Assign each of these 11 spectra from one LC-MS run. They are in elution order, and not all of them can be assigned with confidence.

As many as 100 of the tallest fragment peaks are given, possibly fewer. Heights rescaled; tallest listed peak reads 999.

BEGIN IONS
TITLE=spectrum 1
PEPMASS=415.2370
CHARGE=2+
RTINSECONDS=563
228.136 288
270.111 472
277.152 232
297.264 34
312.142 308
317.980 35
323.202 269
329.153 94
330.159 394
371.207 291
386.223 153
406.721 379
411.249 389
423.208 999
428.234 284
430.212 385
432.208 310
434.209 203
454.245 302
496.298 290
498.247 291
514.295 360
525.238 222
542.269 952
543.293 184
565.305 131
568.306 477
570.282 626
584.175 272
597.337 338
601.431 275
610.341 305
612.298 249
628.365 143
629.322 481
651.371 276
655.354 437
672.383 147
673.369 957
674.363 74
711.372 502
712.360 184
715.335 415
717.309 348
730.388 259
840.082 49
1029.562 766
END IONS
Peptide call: no peptide assigned
Measured neutral mass: 828.459 Da

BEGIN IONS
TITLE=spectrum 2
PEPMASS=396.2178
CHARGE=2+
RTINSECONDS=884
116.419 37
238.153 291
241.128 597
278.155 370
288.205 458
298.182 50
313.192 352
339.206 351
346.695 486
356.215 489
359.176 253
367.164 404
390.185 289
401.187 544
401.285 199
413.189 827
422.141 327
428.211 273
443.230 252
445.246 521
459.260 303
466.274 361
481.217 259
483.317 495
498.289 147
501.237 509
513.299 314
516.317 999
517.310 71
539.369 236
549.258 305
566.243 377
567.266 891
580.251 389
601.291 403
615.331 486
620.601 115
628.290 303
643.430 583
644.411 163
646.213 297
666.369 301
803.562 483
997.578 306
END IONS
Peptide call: unassigned
Measured neutral mass: 790.421 Da

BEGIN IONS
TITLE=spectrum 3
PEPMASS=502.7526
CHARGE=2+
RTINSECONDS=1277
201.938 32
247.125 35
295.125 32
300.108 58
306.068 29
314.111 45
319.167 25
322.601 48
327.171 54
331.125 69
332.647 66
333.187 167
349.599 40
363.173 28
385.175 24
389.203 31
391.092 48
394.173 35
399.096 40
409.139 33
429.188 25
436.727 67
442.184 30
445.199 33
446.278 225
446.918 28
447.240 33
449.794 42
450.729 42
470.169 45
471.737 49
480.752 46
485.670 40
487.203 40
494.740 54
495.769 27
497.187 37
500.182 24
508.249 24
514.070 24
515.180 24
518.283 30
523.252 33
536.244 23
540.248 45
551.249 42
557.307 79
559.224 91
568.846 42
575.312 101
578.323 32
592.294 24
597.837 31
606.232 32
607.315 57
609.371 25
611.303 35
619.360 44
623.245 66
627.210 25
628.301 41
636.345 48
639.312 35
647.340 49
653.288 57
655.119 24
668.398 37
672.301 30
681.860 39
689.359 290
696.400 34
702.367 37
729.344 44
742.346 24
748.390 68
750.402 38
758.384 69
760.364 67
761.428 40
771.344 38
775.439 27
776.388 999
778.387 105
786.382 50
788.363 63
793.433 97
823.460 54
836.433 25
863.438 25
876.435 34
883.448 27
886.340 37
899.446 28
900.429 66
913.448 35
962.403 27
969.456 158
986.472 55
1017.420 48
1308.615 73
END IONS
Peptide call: DISNEIASR
ID confidence: fairly confident
Explained intensity: 35%
Measured neutral mass: 1003.491 Da
Annotated peaks: 331.125 [SNE internal] | 333.187 [y3] | 436.727 [y8-NH3^2+] | 446.278 [y4] | 557.307 [y5-H2O] | 575.312 [y5] | 689.359 [y6] | 758.384 [y7-H2O] | 776.388 [y7]

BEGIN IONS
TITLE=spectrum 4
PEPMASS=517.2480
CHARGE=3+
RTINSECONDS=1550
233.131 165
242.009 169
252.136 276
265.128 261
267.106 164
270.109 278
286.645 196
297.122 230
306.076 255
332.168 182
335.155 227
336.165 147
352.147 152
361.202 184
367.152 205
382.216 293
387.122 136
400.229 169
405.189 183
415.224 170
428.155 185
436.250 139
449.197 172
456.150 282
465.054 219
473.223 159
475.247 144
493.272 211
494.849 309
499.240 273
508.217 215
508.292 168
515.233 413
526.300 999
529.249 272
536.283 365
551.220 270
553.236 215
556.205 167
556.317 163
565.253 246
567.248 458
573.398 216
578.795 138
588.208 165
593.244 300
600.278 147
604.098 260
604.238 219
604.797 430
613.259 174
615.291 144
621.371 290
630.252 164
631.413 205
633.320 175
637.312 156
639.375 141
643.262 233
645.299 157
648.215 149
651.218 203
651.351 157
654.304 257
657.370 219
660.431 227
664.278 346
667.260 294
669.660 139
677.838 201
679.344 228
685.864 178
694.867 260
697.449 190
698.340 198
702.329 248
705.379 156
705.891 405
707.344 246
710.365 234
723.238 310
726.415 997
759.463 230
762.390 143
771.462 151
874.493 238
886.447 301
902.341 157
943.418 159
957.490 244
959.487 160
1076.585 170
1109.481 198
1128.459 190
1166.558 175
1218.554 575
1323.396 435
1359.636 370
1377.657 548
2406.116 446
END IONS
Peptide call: no peptide assigned
Measured neutral mass: 1548.722 Da

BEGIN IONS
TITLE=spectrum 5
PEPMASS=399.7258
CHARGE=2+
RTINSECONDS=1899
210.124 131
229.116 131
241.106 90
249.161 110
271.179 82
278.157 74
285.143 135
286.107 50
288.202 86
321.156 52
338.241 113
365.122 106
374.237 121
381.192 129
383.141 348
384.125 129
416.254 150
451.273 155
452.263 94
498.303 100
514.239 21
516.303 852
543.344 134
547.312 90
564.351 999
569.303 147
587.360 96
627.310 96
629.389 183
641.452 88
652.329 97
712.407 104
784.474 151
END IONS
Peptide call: none found
Measured neutral mass: 797.437 Da

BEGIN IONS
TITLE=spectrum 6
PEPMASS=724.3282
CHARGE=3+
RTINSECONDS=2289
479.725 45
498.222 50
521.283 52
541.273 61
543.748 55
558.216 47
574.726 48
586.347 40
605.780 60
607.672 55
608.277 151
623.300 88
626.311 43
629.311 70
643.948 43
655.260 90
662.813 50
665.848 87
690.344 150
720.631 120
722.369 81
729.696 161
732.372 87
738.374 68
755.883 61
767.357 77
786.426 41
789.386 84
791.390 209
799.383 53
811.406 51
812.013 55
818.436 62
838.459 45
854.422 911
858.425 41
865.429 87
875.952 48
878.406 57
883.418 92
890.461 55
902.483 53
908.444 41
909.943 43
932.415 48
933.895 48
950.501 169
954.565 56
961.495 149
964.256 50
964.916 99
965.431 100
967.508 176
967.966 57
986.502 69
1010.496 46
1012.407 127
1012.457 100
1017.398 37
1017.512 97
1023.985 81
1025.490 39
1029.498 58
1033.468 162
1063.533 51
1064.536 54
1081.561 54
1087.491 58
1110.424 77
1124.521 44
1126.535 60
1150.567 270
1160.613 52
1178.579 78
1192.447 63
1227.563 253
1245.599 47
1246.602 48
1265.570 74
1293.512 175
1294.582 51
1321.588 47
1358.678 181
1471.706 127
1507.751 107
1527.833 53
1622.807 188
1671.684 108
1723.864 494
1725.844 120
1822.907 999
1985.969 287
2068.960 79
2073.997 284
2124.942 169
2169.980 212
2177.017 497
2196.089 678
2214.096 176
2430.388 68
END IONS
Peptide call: no confident match
Measured neutral mass: 2169.963 Da

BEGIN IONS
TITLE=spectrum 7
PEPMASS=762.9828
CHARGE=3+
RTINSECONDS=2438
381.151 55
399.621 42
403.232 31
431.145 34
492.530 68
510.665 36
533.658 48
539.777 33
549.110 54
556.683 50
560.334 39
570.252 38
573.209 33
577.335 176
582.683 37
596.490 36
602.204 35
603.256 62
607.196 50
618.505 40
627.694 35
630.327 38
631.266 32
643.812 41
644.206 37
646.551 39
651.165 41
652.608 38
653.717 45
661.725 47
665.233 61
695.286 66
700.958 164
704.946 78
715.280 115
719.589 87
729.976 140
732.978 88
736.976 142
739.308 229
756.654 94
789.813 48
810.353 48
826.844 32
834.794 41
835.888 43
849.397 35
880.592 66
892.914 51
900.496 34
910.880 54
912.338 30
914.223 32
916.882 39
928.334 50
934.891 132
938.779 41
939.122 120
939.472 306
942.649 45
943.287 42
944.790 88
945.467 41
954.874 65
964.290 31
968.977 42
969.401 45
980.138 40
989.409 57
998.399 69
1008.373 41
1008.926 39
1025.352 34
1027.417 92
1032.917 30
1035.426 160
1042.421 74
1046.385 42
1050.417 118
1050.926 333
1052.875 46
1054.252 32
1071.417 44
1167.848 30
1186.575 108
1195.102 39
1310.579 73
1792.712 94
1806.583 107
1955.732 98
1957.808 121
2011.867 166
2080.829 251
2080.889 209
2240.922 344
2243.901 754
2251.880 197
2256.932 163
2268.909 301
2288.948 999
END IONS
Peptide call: no peptide assigned
Measured neutral mass: 2285.927 Da

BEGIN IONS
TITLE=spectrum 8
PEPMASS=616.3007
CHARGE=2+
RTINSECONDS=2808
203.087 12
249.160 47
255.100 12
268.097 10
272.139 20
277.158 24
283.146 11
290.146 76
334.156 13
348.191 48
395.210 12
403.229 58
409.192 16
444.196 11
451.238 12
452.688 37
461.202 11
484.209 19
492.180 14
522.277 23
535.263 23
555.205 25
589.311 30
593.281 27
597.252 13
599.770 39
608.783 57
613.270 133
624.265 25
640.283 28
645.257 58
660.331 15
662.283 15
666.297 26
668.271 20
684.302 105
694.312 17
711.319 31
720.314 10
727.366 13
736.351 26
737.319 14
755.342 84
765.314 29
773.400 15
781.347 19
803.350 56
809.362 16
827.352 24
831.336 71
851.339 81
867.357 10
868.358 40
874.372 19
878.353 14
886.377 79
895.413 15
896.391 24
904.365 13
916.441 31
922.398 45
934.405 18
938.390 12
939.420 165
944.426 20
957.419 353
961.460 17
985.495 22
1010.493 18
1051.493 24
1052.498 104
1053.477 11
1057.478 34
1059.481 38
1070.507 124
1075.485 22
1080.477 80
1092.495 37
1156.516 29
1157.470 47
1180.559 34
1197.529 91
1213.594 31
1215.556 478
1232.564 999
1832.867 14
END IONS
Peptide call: no peptide assigned
Measured neutral mass: 1230.587 Da

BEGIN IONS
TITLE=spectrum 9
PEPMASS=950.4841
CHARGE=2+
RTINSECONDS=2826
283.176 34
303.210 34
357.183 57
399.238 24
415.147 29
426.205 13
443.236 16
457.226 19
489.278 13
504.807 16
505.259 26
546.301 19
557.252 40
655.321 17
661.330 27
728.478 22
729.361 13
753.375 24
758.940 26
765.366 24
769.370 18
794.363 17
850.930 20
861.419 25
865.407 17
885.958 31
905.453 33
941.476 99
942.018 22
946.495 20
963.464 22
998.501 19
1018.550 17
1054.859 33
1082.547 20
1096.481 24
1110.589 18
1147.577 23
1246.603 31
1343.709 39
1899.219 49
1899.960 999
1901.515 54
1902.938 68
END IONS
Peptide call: EALENPVELLMNGDAKR via the M+1 peak
ID confidence: doubtful
Runners-up: TIDFLEIEWYEASKR, doubtful
Another sequence also explains some of the peaks.
Measured neutral mass: 1898.954 Da (M+1 peak)
Annotated peaks under the best match: 303.210 [y2] | 489.278 [y4] | 546.301 [y5] | 557.252 [b5] | 753.375 [b7] | 865.407 [b8-NH3] | 941.476 [prec-NH3^2+]

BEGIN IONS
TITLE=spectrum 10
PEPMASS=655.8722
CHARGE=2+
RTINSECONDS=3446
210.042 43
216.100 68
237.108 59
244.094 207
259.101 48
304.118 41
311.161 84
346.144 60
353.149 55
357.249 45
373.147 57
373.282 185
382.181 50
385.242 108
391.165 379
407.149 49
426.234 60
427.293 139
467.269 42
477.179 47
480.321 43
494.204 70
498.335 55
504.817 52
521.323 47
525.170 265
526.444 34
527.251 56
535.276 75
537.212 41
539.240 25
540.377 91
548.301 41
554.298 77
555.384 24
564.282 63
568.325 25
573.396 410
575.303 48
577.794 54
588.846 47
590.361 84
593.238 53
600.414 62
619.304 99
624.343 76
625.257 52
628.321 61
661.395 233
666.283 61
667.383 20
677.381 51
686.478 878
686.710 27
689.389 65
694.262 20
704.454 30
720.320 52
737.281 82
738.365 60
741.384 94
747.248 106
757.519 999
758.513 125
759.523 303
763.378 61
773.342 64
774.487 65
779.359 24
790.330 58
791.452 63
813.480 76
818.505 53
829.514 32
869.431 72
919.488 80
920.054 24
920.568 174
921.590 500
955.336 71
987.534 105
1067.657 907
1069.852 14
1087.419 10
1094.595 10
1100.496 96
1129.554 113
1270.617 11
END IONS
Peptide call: unidentified
Measured neutral mass: 1309.730 Da

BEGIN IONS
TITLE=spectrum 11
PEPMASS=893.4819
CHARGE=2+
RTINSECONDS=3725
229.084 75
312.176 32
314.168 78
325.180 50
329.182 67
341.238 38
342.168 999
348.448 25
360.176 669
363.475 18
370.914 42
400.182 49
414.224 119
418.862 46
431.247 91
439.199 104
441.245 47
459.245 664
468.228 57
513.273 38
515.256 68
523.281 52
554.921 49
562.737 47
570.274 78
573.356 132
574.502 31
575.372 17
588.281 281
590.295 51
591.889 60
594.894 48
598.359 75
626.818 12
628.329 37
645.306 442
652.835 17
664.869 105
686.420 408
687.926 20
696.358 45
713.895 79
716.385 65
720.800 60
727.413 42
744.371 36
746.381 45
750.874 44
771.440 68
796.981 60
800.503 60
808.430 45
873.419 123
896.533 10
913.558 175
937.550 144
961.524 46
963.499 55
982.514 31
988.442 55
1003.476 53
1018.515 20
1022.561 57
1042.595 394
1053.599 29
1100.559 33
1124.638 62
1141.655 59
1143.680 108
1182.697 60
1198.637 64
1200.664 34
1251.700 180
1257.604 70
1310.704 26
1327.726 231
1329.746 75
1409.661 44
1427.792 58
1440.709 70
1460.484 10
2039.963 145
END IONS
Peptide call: no confident match
Measured neutral mass: 1784.949 Da

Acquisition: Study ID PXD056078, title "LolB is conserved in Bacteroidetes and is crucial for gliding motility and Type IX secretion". Sample from Flavobacterium johnsoniae. The digest was prepared with trypsin. MS/MS acquired on timsTOF Pro.